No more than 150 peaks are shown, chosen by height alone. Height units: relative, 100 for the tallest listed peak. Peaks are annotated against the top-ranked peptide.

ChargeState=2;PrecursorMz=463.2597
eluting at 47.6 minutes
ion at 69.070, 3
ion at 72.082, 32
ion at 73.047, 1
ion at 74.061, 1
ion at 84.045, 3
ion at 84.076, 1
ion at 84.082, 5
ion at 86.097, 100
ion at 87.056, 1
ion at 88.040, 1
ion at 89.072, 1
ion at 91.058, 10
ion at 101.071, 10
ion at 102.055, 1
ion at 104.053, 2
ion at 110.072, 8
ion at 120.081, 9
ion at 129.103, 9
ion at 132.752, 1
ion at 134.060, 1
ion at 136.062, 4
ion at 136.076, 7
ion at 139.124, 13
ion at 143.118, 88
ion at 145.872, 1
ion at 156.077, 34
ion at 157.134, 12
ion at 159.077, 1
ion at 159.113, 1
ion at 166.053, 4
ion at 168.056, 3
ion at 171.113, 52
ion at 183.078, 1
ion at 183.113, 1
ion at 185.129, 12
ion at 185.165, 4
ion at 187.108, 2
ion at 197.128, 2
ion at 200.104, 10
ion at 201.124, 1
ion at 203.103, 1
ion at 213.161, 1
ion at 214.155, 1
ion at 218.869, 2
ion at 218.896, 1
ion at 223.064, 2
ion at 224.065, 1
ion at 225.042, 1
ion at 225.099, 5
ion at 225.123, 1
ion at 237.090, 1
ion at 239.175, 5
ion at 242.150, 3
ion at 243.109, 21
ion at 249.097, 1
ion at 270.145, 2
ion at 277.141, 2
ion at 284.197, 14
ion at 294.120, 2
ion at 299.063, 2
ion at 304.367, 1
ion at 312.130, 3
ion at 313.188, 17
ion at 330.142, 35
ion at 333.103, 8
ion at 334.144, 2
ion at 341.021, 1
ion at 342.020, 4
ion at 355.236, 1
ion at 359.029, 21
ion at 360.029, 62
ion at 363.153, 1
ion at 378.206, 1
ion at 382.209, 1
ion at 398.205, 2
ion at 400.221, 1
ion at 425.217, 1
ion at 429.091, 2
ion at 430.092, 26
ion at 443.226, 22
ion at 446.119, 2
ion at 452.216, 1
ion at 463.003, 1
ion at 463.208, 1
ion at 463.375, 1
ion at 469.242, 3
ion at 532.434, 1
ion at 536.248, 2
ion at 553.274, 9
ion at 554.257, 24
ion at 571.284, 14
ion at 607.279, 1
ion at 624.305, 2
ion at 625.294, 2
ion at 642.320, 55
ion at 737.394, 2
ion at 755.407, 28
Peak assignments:
m/z 156.077: y1
m/z 243.109: y2
m/z 330.142: y3
m/z 443.226: y4
m/z 571.284: y5
m/z 642.320: y6
m/z 755.407: y7
m/z 378.206: y7^2+
m/z 171.113: b2
m/z 284.197: b3
m/z 355.236: b4
m/z 225.099: y2-H2O
m/z 312.130: y3-H2O
m/z 425.217: y4-H2O
m/z 553.274: y5-H2O
m/z 554.257: y5-NH3
m/z 277.141: y5-H2O^2+
m/z 624.305: y6-H2O
m/z 625.294: y6-NH3
m/z 737.394: y7-H2O
m/z 143.118: a2
m/z 157.134: IA-CO internal
m/z 183.113: IS-H2O internal
m/z 185.129: IA internal
m/z 185.165: VI-CO internal
m/z 200.104: AQ internal
m/z 201.124: IS internal
m/z 213.161: VI internal
m/z 214.155: QI-CO internal
m/z 242.150: QI internal
m/z 313.188: IAQ internal
m/z 400.221: AQIS internal
m/z 72.082: Imm-V
m/z 84.045: Imm-Q-NH3
m/z 86.097: Imm-L/I
m/z 101.071: Imm-Q
m/z 110.072: Imm-H
Assignment: AVIAQISSH (confidence 99%)
Modifications: none; Molecular formula: C40H68N12O13; Calculated mass: 924.5029 Da; Precursor error: +2.1 ppm; From protein: Disintegrin and metalloproteinase domain-containing protein 10 (ADAM10, O14672); Taxon: Homo sapiens; Residues the ladder does not order: A1-V2

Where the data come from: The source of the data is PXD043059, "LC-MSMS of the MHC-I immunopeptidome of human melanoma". Organism: Homo sapiens. Recorded for this sample: extract: MHC class I immunoprecipitated peptides. Undigested sample; no protease applied. Note that the instrument was orbitrap.